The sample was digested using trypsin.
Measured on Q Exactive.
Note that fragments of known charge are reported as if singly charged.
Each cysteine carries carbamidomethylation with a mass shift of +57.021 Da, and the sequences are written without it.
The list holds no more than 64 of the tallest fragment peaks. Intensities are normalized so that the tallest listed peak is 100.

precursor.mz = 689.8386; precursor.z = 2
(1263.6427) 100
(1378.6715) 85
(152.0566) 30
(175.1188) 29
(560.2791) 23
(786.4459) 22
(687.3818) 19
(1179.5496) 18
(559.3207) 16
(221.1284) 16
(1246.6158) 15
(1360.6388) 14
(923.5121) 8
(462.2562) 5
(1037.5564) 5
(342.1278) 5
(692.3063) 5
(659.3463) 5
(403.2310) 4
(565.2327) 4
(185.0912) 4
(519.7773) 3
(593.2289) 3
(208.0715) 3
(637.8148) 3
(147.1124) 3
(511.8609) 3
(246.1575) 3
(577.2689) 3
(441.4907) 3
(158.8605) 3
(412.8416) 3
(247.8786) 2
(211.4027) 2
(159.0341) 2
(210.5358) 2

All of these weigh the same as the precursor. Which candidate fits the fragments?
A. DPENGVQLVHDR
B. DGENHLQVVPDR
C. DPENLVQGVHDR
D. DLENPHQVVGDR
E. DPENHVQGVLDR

E, which is DPENHVQGVLDR.

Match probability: 99%
Labelled peaks:
175.1188  y1
185.0912  a2
342.1278  b3
403.2310  y3
462.2562  y8^2+
559.3207  y5
565.2327  a5
577.2689  internal PENHV
593.2289  b5
687.3818  y6
692.3063  b6
786.4459  y7
923.5121  y8
1037.5564  y9
1246.6158  y11-NH3
1263.6427  y11
1378.6715  p